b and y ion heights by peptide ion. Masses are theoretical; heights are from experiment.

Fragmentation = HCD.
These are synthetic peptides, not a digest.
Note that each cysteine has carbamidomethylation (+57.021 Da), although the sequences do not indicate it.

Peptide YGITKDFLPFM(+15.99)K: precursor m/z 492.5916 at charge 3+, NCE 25
147.113	2.0 y1
221.092	10.0 b2
269.638	41.0 y4 2+
294.148	8.0 y2
326.180	2.0 y5 2+
334.176	3.0 b3
339.676	1.0 b6 2+
399.715	5.0 y6 2+
413.211	5.0 b7 2+
435.224	2.0 b4
441.217	6.0 y3
469.753	3.0 b8 2+
521.276	3.0 y8 2+
538.269	100.0 y4
563.319	2.0 b5
571.799	14.0 y9 2+
628.341	14.0 y10 2+
651.353	4.0 y5
656.852	49.0 y11 2+
678.346	3.0 b6
798.422	2.0 y6
825.414	38.0 b7
913.449	4.0 y7
938.498	10.0 b8

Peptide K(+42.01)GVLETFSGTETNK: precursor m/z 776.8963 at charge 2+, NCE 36
147.113	5.0 y1
228.134	63.0 b2
261.156	10.0 y2
327.203	100.0 b3
362.203	12.0 y3
491.246	5.0 y4
649.315	11.0 y6
736.347	20.0 y7
883.416	12.0 y8
984.463	20.0 y9
1113.506	17.0 y10
1226.590	16.0 y11

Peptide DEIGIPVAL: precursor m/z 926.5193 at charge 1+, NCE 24
203.139	1.0 y2
358.161	3.0 b3
399.260	100.0 y4
415.182	21.0 b4
528.266	19.0 b5
569.366	2.0 y6
625.319	2.0 b6
682.450	2.0 y7
724.388	9.0 b7

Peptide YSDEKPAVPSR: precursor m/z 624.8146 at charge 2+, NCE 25
175.119	2.0 y1
251.103	3.0 b2
313.685	1.0 y6 2+
359.204	19.0 y3
366.130	7.0 b3
377.732	5.0 y7 2+
442.253	10.0 y8 2+
458.272	2.0 y4
495.172	23.0 b4
499.767	12.0 y9 2+
529.309	3.0 y5
543.283	11.0 y10 2+
623.267	13.0 b5
626.362	100.0 y6
754.457	8.0 y7
883.500	3.0 y8
890.425	10.0 b8
998.527	3.0 y9

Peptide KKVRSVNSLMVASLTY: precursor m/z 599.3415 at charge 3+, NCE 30
129.102	80.0 b2 2+
182.081	100.0 y1
283.129	73.0 y2
396.213	1.0 y3
506.817	14.0 b9 2+
572.337	45.0 b10 2+
621.871	56.0 b11 2+
657.390	58.0 b12 2+
700.906	66.0 b13 2+
757.448	41.0 b14 2+
807.972	26.0 b15 2+
1012.626	3.0 b9
1143.667	4.0 b10

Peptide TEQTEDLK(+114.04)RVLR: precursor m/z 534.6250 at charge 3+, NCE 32
175.119	5.0 y1
231.098	18.0 b2
288.203	1.0 y2
359.156	2.0 b3
393.259	2.0 y5 2+
449.801	20.0 y6 2+
507.314	13.0 y7 2+
571.836	16.0 y8 2+
622.359	64.0 y9 2+
686.389	100.0 y10 2+
750.910	18.0 y11 2+

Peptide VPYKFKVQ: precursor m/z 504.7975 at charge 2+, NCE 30
147.076	10.0 y1
197.128	8.0 b2
246.145	3.0 y2
325.205	1.0 y5 2+
360.192	1.0 b3
374.240	3.0 y3
382.229	3.0 b6 2+
406.737	7.0 y6 2+
455.263	100.0 y7 2+
488.287	1.0 b4
521.308	10.0 y4
649.403	14.0 y5
763.450	5.0 b6
812.466	15.0 y6
862.519	4.0 b7
909.519	7.0 y7

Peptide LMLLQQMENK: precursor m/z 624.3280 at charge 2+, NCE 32
147.113	10.0 y1
245.132	100.0 b2
261.156	20.0 y2
358.216	33.0 b3
390.198	10.0 y3
445.724	3.0 y7 2+
471.300	4.0 b4
502.266	4.0 y8 2+
521.239	21.0 y4
567.786	2.0 y9 2+
649.297	22.0 y5
727.417	1.0 b6
777.356	40.0 y6
890.440	55.0 y7
987.500	3.0 b8
1003.524	62.0 y8
1134.565	12.0 y9